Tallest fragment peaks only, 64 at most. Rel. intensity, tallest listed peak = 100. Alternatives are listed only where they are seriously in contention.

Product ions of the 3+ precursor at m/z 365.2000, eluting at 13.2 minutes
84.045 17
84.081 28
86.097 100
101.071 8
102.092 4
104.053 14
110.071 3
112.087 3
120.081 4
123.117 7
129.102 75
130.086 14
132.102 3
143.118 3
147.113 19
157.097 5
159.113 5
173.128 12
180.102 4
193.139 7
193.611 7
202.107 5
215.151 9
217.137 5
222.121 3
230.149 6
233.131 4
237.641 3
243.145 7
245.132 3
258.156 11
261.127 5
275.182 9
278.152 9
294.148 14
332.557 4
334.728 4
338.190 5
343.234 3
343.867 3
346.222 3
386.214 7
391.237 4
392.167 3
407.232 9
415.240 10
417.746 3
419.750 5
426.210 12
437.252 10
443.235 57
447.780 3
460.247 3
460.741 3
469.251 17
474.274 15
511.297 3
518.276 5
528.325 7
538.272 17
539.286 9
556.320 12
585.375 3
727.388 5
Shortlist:
#1 RTQGLMIM(ox)K: 60%
#2 RTQGLM(ox)IMK: 40%
Same sequence; the site is what is uncertain.
Organism: Homo sapiens; Neutral mass: 1092.578 Da
Matched peaks, assuming the first:
m/z 86.097: L/I immonium
m/z 129.102: y1-H2O
m/z 443.235: b4
m/z 84.081: K-NH3 immonium
m/z 147.113: y1
m/z 538.272: y4
m/z 84.045: Q-NH3 immonium
m/z 474.274: y4-CH4SO
m/z 294.148: y2
m/z 104.053: M immonium
m/z 130.086: y1-NH3
m/z 426.210: b4-NH3
m/z 556.320: b5
m/z 258.156: b2
m/z 415.240: a4
m/z 407.232: y3
m/z 101.071: Q immonium
m/z 386.214: b3
m/z 193.611: b3 2+
m/z 528.325: a5
m/z 230.149: y2-CH4SO
m/z 217.137: internal LM-CO
m/z 261.127: y4-NH3 2+
m/z 343.234: y3-CH4SO
m/z 222.121: b4 2+
m/z 343.867: parent-CH4SO 3+
m/z 392.167: internal MIM(ox)
m/z 245.132: internal LM
m/z 112.087: R-NH3 immonium

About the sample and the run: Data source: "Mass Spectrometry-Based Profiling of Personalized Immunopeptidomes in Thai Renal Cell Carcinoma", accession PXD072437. Organism(s): Homo sapiens. Recorded for this sample: material: kidney tumour tissue; clinical group: renal cell carcinoma; extract: HLA class I immunopeptides (W6/32 immunoprecipitation); fraction: 2. Protease digestion: not performed. Instrument: Q Exactive HF.